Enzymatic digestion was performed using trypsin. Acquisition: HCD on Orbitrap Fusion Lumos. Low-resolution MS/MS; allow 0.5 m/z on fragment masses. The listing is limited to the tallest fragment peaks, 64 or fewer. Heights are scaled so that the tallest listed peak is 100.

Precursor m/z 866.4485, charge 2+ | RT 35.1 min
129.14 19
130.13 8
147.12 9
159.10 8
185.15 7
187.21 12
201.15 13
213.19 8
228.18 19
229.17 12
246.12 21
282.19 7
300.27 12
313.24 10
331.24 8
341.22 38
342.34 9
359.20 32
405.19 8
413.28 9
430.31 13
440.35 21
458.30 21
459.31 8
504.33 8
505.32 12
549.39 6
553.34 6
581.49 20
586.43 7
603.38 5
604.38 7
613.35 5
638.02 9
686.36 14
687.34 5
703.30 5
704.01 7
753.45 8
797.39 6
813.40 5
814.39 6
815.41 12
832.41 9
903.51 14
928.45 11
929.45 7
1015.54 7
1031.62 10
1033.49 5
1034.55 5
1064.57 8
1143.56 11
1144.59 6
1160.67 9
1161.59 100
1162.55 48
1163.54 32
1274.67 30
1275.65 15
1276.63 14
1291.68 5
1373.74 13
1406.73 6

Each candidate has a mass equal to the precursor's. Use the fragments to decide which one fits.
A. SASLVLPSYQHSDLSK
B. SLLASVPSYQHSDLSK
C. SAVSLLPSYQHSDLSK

Option: A; peptide: SASLVLPSYQHSDLSK.

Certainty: 0.99
Peak annotations: 147.12 -> y1 | 549.39 -> y5 | 686.36 -> y6 | 814.39 -> y7 | 1064.57 -> y9 | 1161.59 -> y10 | 581.49 -> y10(2+) | 1274.67 -> y11 | 638.02 -> y11(2+) | 1373.74 -> y12 | 159.10 -> b2 | 246.12 -> b3 | 359.20 -> b4 | 458.30 -> b5 | 129.14 -> y1-H2O | 797.39 -> y7-NH3 | 1143.56 -> y10-H2O | 228.18 -> b3-H2O | 341.22 -> b4-H2O | 440.35 -> b5-H2O | 553.34 -> b6-H2O | 331.24 -> a4 | 430.31 -> a5 | 459.31 -> b5 isotope | 1162.55 -> y10 isotope | 1275.65 -> y11 isotope